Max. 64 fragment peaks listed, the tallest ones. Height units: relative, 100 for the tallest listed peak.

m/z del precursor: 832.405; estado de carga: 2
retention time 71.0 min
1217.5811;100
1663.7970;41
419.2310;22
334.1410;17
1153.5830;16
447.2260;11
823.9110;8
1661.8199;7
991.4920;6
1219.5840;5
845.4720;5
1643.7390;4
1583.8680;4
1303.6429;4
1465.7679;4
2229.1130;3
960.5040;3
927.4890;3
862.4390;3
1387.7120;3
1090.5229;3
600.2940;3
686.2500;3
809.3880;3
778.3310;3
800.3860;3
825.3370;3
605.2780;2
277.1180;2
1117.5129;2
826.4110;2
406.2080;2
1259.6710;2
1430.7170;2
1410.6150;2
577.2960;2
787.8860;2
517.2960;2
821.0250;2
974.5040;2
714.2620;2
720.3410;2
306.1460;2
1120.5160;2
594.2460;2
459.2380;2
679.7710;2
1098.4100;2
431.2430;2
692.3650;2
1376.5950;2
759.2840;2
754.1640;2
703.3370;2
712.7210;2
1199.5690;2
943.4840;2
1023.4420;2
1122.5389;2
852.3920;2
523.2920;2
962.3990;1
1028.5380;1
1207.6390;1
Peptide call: IM(diox)GIPEEEQM(ox)GLLR (highly likely)
Modified residues: dioxidation on M2 and oxidation on M10
Elemental formula: C69H118N18O25S2
Intensity explained: 66%
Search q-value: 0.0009
Protein match: Myosin-9 (MYH9, P35579)
Taxon: Homo sapiens
Residues whose order the peaks leave open: I1-M2, E8-L12, L13-R14
Fragment matches: b2 277.1180 | a3 306.1460 | b3 334.1410 | a4 419.2310 | b4 447.2260 | y10-H2O 2+ 600.2940 | y7 862.4390 | y8-CH4SO 927.4890 | y8 991.4920 | y9 1120.5160 | y10-CH4SO 1153.5830 | y10-H2O 1199.5690 | y10 1217.5811 | b12 1376.5950 | y12 1387.7120 | precursor 1663.7970

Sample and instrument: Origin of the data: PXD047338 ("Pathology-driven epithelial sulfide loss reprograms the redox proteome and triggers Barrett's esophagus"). Sample from Homo sapiens. The sample: material: esophageal biopsy. Proteins were subjected to digestion with trypsin. MS instrument: timsTOF Pro 2.